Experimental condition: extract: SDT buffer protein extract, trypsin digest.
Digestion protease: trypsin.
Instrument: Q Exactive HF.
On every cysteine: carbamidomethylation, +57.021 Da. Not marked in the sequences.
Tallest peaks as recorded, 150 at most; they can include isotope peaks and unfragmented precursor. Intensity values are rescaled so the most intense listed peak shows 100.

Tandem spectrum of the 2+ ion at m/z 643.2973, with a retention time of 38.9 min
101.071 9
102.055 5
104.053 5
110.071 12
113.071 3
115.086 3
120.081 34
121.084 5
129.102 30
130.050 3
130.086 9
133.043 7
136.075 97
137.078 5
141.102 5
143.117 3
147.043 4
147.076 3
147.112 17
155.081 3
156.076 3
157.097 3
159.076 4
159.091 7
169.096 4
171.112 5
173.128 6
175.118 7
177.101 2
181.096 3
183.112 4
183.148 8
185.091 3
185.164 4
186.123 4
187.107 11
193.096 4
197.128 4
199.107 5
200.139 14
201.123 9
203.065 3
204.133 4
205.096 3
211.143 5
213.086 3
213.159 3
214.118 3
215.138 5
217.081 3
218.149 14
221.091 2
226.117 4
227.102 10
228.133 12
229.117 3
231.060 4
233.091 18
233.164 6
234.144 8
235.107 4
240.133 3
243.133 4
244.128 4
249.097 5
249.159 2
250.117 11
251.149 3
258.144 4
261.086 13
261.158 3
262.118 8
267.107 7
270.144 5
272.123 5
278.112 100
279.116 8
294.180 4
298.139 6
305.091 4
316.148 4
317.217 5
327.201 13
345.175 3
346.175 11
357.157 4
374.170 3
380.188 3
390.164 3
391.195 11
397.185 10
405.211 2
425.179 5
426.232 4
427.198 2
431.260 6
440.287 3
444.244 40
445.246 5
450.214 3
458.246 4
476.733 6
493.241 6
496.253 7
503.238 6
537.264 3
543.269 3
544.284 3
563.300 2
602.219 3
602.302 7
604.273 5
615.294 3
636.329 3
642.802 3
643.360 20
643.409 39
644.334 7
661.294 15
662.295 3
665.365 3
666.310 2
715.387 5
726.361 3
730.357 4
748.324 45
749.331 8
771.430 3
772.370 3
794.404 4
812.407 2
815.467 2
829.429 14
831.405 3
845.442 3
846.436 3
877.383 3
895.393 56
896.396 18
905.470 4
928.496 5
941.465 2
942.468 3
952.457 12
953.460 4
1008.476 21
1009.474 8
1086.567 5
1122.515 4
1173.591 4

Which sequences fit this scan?
YNIFSGCPEAK
Confidence: firm, 99%

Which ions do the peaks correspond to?
m/z 147.11: y1
m/z 218.15: y2
m/z 444.24: y4
m/z 604.27: y5
m/z 661.29: y6
m/z 748.32: y7
m/z 895.39: y8
m/z 1008.48: y9
m/z 1122.52: y10
m/z 278.11: b2
m/z 391.20: b3
m/z 129.10: y1-18
m/z 130.09: y1-17
m/z 200.14: y2-18
m/z 201.12: y2-17
m/z 426.23: y4-18
m/z 877.38: y8-18
m/z 261.09: b2-17
m/z 374.17: b3-17
m/z 250.12: a2
m/z 199.11: internal-PE-28
m/z 227.10: internal-PE
m/z 228.13: internal-NI
m/z 233.16: internal-IF-28
m/z 235.11: internal-FS
m/z 261.16: internal-IF
m/z 298.14: internal-PEA
m/z 305.09: internal-SGC
m/z 405.21: internal-IFSG
m/z 102.06: E immonium
m/z 120.08: F immonium
m/z 133.04: C(cam) immonium
m/z 136.08: Y immonium
m/z 121.08: F immonium+i
m/z 137.08: Y immonium+i
m/z 279.12: b2+i
m/z 445.25: y4+i
m/z 662.30: y6+i
m/z 749.33: y7+i
m/z 896.40: y8+i
m/z 1009.47: y9+i

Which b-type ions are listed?
b2 and b3.

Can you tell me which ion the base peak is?
The peak at m/z 278.112 is the ion b2, which here means the first 2 residues (YN), charge 1+.

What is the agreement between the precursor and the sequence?
Referenced to the computed m/z of 643.2977, the error is -0.6 ppm.

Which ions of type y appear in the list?
y1, y2, y4, y5, y6, y7, y8, y9 and y10.